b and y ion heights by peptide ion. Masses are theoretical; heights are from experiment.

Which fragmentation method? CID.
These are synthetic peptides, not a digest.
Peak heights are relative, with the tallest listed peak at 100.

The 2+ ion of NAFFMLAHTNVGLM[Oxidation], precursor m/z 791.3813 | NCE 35
279.137 4 y2
333.156 4 b3
336.159 30 y3
394.192 3 y7 2+
435.227 10 y4
480.224 3 b4
549.270 3 y5
574.271 1 b10 2+
611.265 3 b5
623.805 4 b11 2+
625.307 4 y11 2+
650.318 8 y6
652.316 18 b12 2+
698.841 8 y12 2+
708.858 23 b13 2+
724.349 6 b6
734.360 1 y13 2+
858.414 11 y8
932.445 5 b8
971.498 8 y9
1033.492 4 b9
1102.538 7 y10
1147.535 15 b10
1246.604 100 b11
1249.607 9 y11
1303.625 11 b12
1416.709 32 b13

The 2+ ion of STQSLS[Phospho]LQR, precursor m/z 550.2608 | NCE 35
175.119 9 y1
189.087 8 b2
303.178 17 y2
317.146 6 b3
348.676 1 y5 2+
392.192 1 y6 2+
404.178 16 b4
416.262 16 y3
456.221 100 y7 2+
506.745 12 y8 2+
517.262 34 b5
583.260 67 y4
684.260 3 b6
696.344 18 y5
783.376 54 y6
797.344 5 b7
911.435 4 y7
925.403 7 b8

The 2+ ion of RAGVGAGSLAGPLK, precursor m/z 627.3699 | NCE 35
260.197 3 y2
285.167 1 b3
328.677 1 b8 2+
357.250 25 y3
384.235 4 b4
385.219 3 b9 2+
407.245 1 y9 2+
414.271 47 y4
420.738 3 b10 2+
441.257 6 b5
449.249 4 b11 2+
485.308 28 y5
497.775 8 b12 2+
512.294 10 b6
513.801 3 y12 2+
549.319 1 y13 2+
554.317 4 b13 2+
569.315 5 b7
598.392 10 y6
656.347 11 b8
685.424 3 y7
742.446 10 y8
769.432 33 b9
813.483 10 y9
840.469 82 b10
870.504 12 y10
897.490 100 b11
969.573 2 y11
994.543 1 b12
1026.594 5 y12
1097.631 7 y13
1107.627 59 b13

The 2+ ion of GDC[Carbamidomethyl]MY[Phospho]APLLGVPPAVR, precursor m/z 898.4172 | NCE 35
333.086 1 b3
442.277 2 y4
539.330 100 y5
638.398 5 y6
695.420 22 y7
707.156 7 b5
732.378 1 y13 2+
778.194 15 b6
808.504 8 y8
812.393 4 y14 2+
869.906 2 y15 2+
875.246 4 b7
988.330 6 b8
1018.641 29 y10
1089.678 15 y11
1101.414 20 b9
1158.436 6 b10
1257.504 97 b11
1332.708 4 y12
1354.557 4 b12
1463.748 1 y13
1522.647 2 b14
1621.715 2 b15

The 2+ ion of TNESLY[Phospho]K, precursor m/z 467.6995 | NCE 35
147.113 8 y1
216.098 74 b2
295.633 5 y4 2+
345.140 25 b3
360.154 4 y5 2+
390.142 29 y2
417.176 100 y6 2+
432.173 46 b4
503.227 31 y3
545.257 4 b5
590.259 76 y4
719.301 76 y5
788.286 13 b6
833.344 8 y6